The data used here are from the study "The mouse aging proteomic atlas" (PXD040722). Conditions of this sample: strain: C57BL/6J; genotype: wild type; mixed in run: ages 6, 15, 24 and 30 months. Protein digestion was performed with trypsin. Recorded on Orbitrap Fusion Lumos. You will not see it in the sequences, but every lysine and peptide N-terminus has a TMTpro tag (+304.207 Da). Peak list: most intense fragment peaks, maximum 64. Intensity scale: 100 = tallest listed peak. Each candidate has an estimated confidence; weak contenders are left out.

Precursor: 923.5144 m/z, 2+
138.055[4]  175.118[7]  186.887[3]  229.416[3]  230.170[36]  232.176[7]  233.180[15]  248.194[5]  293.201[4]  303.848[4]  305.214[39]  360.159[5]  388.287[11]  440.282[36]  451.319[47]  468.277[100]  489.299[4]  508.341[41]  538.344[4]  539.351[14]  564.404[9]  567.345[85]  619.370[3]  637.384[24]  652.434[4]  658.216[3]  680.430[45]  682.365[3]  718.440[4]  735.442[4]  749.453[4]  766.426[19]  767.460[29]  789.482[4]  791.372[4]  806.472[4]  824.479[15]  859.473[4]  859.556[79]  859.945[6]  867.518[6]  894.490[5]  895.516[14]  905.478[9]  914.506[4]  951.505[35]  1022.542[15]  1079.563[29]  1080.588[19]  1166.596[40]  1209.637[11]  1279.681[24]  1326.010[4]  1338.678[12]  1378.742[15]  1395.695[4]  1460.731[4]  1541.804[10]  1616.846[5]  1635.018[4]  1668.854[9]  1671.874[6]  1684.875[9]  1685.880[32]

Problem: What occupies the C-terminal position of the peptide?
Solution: Lysine, K.

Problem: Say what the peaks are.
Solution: y1 +K at 451.319 | y2 +G at 508.341 | y3 +E at 637.384 | y4 +E at 766.426 | y5 +Q at 894.490 | y6 +G at 951.505 | y7 +A at 1022.542 | y8 +G at 1079.563 | y9 +S at 1166.596 | y10 +L at 1279.681 | y11 +V at 1378.742 | b1 +Y at 468.277 | b2 +V at 567.345 | b3 +L at 680.430 | b4 +S at 767.460 | b5 +G at 824.479 | b6 +A at 895.516 | b9 +GQE at 1209.637 | b10 +E at 1338.678 | b11 +G at 1395.695 | y3-18 at 619.370 | b4-18 at 749.453 | b5-18 at 806.472 | a1 at 440.282 | a2 at 539.351 | a3 at 652.434 | a6 at 867.518 | parent-18(2+) at 914.506 | cleaved tag at 305.214

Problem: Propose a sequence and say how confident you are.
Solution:
1. YVLSGAGQEEGK [high]

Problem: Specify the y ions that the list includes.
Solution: y1, y2, y3, y4, y5, y6, y7, y8, y9, y10 and y11.

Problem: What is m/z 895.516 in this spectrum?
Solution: m/z 895.516 is assigned as b6, that is, the first 6 residues (YVLSGA), charge 1+.